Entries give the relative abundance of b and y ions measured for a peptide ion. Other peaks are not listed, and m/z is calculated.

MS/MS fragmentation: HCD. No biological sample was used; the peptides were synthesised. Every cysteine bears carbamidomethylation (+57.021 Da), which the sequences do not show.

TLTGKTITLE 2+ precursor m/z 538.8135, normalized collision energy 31
148.060 509 y1
215.139 839 b2
261.145 330 y2
316.187 90 b3
362.192 50 y3
373.208 20 b4
408.745 20 b8^2
431.748 20 y8^2
475.276 30 y4
488.290 20 y9^2
501.303 270 b5
576.324 30 y5
602.351 240 b6
704.419 40 y6
715.435 350 b7
761.440 180 y7
816.483 190 b8
862.488 999 y8
929.567 60 b9
975.572 20 y9

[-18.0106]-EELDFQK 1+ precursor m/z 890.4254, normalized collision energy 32
147.113 50 y1
241.082 20 b2
275.171 320 y2
354.166 170 b3
422.240 549 y3
469.193 999 b4
537.267 170 y4
616.261 270 b5
650.351 120 y5

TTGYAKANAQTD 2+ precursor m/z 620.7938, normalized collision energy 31
134.045 120 y1
203.103 769 b2
235.092 999 y2
260.124 100 b3
363.151 40 y3
404.203 30 b8^2
423.187 90 b4
439.722 60 b9^2
494.225 100 b5
503.751 60 b10^2
554.275 50 b11^2
693.357 150 b7
747.363 140 y7
807.400 110 b8
818.400 240 y8
878.437 240 b9
981.464 80 y9
1006.495 230 b10
1038.485 549 y10

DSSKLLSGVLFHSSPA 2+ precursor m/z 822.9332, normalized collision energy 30
187.108 999 y2
203.066 45 b2
274.140 146 y3
290.098 34 b3
418.193 270 b4
498.231 404 y5
531.277 651 b5
642.851 191 b12^2
644.361 359 b6
645.299 157 y6
678.388 56 y13^2
686.367 213 b13^2
729.883 180 b14^2
731.393 112 b7
758.383 157 y7
765.420 56 y15^2
778.409 34 b15^2
857.452 56 y8
887.483 123 b9
914.473 191 y9
1000.567 112 b10
1001.505 370 y10
1114.589 314 y11
1147.636 135 b11
1227.673 225 y12
1284.695 79 b12
1371.727 45 b13
1442.800 34 y14

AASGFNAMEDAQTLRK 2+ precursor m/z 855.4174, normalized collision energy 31
143.081 133 b2
303.214 133 y2
416.298 67 y3
434.203 67 b5
517.346 233 y4
548.246 67 b6
619.283 200 b7
638.819 166 y11^2
645.404 166 y5
712.354 67 y12^2
716.441 533 y6
740.864 233 y13^2
784.380 500 y14^2
819.899 67 y15^2
831.468 400 y7
960.511 799 y8
1091.551 999 y9
1162.589 633 y10
1276.631 766 y11
1480.721 33 y13

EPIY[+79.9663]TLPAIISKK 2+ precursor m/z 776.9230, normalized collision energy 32
147.113 50 y1
227.103 20 b2
275.208 60 y2
340.187 20 b3
362.240 250 y3
475.324 230 y4
583.216 20 b4
588.408 70 y5
607.333 70 y10^2
659.445 60 y6
663.875 110 y11^2
684.264 20 b5
712.402 190 y12^2
756.498 999 y7
797.348 40 b6
869.582 210 y8
965.438 20 b8
970.630 310 y9
1078.522 20 b9
1213.659 170 y10
1326.743 50 y11

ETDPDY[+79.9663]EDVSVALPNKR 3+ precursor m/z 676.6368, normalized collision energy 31
175.119 141 y1
231.098 42 b2
257.658 169 y4^2
314.200 28 y5^2
349.719 28 y6^2
399.253 28 y7^2
442.769 141 y8^2
492.303 70 y9^2
514.310 999 y4
614.338 99 y11^2
627.394 281 y5
698.431 605 y6
735.853 127 y12^2
793.367 211 y13^2
797.499 127 y7
841.893 535 y14^2
884.531 281 y8
899.406 113 y15^2
983.600 28 y9
1045.303 28 b8

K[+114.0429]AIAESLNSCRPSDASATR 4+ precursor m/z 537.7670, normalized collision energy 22
314.182 30 b2
347.204 20 y3
357.693 30 b6^2
403.188 20 y11^3
414.235 30 b7^2
427.266 50 b3
434.236 50 y4
441.202 80 y12^3
471.256 40 b8^2
478.897 30 y13^3
480.746 20 y9^2
481.245 10 b12^3
498.303 50 b4
505.273 30 y5
514.772 30 b9^2
560.762 140 y10^2
604.278 420 y11^2
620.300 10 y6
627.346 100 b5
661.299 999 y12^2
714.378 370 b6
717.841 70 y13^2
761.357 50 y14^2
804.385 10 y8
822.394 20 b14^2
825.879 10 y15^2
827.462 100 b7